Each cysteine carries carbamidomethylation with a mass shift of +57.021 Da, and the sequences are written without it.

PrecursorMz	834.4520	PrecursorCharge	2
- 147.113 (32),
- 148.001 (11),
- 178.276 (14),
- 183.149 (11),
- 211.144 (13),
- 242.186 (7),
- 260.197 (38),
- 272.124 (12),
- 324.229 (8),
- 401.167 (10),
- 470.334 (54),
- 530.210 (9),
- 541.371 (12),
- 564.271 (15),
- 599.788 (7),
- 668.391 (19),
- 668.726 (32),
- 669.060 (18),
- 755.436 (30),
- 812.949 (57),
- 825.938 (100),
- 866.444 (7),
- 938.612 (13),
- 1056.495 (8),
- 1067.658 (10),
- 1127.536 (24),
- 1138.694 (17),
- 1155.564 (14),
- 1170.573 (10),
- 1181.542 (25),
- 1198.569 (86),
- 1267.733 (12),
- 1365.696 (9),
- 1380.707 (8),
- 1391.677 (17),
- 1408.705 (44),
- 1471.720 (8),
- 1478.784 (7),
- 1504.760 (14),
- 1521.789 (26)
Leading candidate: [+43.0058]-DLEEAEGRLAAPLLK (80%)
Measured neutral mass: 1666.889 Da
Interpreted peaks: y1 (147.113), internal PL-CO (183.149), internal PL (211.144), y2-H2O (242.186), y2 (260.197), b2 (272.124), internal PLL (324.229), b3 (401.167), y4 (470.334), b4 (530.210), y5 (541.371), b10++ (564.271), b11++ (599.788), y14++ (755.436), precursor-NH3++ (825.938), y9 (938.612), b9 (1056.495), y10 (1067.658), b10 (1127.536), y11 (1138.694), a11 (1170.573), b11-NH3 (1181.542), b11 (1198.569), y12 (1267.733), a13 (1380.707), b13-NH3 (1391.677), b13 (1408.705), b14-NH3 (1504.760), b14 (1521.789)

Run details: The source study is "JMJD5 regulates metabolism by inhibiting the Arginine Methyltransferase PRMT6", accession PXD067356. Organisms in this study: Homo sapiens and Mus musculus. The sample: genotype: JMJD5 catalytically dead mutant. Proteins were cut into peptides with trypsin. The measurements used Orbitrap Fusion Lumos as the mass spectrometer and HCD for fragmentation.